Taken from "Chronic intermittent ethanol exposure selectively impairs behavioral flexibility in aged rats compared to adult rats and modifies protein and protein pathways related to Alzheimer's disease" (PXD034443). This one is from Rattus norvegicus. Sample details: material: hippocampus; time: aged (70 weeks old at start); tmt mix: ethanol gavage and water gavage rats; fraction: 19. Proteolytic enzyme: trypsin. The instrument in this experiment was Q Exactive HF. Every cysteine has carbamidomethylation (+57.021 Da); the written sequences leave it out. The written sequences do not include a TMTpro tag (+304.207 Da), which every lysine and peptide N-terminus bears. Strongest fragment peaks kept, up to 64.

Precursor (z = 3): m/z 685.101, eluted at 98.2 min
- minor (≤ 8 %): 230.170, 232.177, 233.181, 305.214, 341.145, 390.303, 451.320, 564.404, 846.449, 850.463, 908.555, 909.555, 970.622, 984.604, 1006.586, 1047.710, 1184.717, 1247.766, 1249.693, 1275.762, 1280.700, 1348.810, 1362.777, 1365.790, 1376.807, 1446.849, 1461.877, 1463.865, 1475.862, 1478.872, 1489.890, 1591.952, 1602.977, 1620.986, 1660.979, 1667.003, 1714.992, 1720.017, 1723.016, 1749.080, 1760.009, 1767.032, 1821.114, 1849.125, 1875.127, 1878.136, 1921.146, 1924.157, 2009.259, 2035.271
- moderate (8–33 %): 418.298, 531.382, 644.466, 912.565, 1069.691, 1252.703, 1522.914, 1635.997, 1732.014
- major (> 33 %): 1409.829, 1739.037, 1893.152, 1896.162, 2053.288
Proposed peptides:
1. IIIPQDVGLTILK and a sodium ion in place of a proton (+21.982 Da), position not fixed by the fragments, 90%
Protein: Heat shock 70 kDa protein 12A (Hspa12a, A0A8I6A691)
Precursor neutral mass: 2052.281 Da
Peak identities:
ion	m/z
tag ion	305.214
a1+	390.303
b1+	418.298
y1+	451.320
b2+	531.382
y2+	564.404
b3+	644.466
b6+	1006.586
y7+	1047.710
y8+	1184.717
a9+	1247.766
b9+	1275.762
a10+	1348.810
b10+	1376.807
y10+	1409.829
b11+	1489.890
y11+	1522.914
b12+	1602.977
y12+	1635.997
precursor+	2053.288